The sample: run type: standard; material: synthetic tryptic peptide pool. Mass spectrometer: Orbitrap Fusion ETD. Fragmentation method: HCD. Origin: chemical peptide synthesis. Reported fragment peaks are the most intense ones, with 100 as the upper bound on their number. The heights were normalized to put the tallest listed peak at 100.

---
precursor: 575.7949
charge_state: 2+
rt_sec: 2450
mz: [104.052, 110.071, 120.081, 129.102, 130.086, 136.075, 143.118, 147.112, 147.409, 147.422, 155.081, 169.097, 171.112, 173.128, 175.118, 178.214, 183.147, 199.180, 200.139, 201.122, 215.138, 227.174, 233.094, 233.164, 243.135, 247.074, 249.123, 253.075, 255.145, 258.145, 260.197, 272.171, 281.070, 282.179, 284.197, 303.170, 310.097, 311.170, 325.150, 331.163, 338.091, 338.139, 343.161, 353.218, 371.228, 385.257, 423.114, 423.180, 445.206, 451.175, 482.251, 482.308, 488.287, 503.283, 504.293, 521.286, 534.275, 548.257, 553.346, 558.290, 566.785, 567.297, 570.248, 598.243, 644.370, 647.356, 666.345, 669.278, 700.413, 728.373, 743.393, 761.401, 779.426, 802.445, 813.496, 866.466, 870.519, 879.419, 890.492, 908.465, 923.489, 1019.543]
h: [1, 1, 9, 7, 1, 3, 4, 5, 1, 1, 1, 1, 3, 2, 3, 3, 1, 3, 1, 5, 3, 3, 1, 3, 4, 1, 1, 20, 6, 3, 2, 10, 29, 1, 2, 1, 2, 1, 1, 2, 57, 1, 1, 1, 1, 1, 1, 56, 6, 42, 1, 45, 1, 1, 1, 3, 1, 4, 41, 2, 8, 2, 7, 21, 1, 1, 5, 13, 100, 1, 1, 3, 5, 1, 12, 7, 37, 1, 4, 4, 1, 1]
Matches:
* C[+39.9949]HGIFAPLPR: good
Modifications: cyclised carbamidomethylation on C1
Theoretical neutral mass: 1149.5753 Da
Precursor mass error: -0.1 ppm
Bonds covered: 9 of 9
Precursor neutral mass: 1149.575 Da
Fragment matches: y1 at 175.118, y2 at 272.171, y3 at 385.257, y4 at 482.308, y5 at 553.346, y6 at 700.413, y7 at 813.496, y8 at 870.519, y9++ at 504.293, b2 at 281.070, b3 at 338.091, b4 at 451.175, b5 at 598.243, b6 at 669.278, b8 at 879.419, y2-NH3 at 255.145, a2 at 253.075, a3 at 310.097, a4 at 423.180, a5 at 570.248, prec-H2O++ at 566.785, internal GI-CO at 143.118, internal AP at 169.097, internal GI at 171.112, internal APL at 282.179, Imm-H at 110.071, Imm-F at 120.081